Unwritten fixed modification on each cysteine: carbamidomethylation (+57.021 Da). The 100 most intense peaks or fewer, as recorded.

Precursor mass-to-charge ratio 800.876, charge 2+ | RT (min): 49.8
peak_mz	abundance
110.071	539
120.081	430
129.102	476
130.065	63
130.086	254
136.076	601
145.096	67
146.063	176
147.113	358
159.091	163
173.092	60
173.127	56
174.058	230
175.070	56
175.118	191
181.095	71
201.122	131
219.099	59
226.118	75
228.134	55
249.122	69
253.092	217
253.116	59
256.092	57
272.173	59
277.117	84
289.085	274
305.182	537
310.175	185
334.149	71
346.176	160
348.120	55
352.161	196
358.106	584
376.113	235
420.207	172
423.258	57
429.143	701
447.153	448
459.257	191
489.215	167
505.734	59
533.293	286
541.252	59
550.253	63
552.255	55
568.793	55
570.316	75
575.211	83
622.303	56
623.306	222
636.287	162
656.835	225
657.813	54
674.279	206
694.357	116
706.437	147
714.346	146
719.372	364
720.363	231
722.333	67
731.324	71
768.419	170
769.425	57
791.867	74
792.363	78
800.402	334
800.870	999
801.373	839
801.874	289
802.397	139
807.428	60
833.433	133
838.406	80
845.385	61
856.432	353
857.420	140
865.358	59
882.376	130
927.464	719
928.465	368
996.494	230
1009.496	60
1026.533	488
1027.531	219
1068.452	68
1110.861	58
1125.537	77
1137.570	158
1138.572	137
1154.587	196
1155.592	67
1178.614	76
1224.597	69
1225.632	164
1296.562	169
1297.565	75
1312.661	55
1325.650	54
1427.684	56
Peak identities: y1 +K 147.113; y3 +GT 305.182; y4 +D 420.207; y5 +L 533.293; y6 +W 719.372; y7 +H 856.432; y8 +A 927.464; y9 +V 1026.533; y10 +Q 1154.587; y11 +A 1225.632; y12 +S 1312.661; y12 2+ 656.835; y13 +D 1427.684; y13 2+ 714.346; b1 +[Acetyl]-M 174.058; b2 +D 289.085; b3 +S 376.113; b4 +A 447.153; b5 +Q 575.211; b6 +V 674.279; b8 +AH 882.376; b9 +W 1068.452; b11 +LD 1296.562; y1-H2O 129.102; y1-NH3 130.086; y9-NH3 1009.496; y10-NH3 1137.570; y10-H2O 2+ 568.793; b3-H2O 358.106; b4-H2O 429.143; a1 146.063; a3 348.120; precursor-H2O 2+ 791.867; precursor-NH3 2+ 792.363; precursor 2+ 800.870; int. QV 228.134; int. HWLD 552.255; immonium H 110.071; immonium W 159.091; precursor 2+ isotope 801.373; precursor 2+ 2nd isotope 801.874; y8 isotope 928.465; y9 isotope 1027.531; y10-NH3 isotope 1138.572; y10 isotope 1155.592; b11 isotope 1297.565
Ranking:
* [Acetyl]-MDSAQVAHWLDGTK: very strong
Monoisotopic mass: 1599.7351 Da; Explained intensity: 65%; Backbone bonds with an ion: 12 of 13; Organism: Homo sapiens; Observed mass: 1599.737 Da

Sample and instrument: The specimen is from Homo sapiens. Precursor fragmentation: HCD.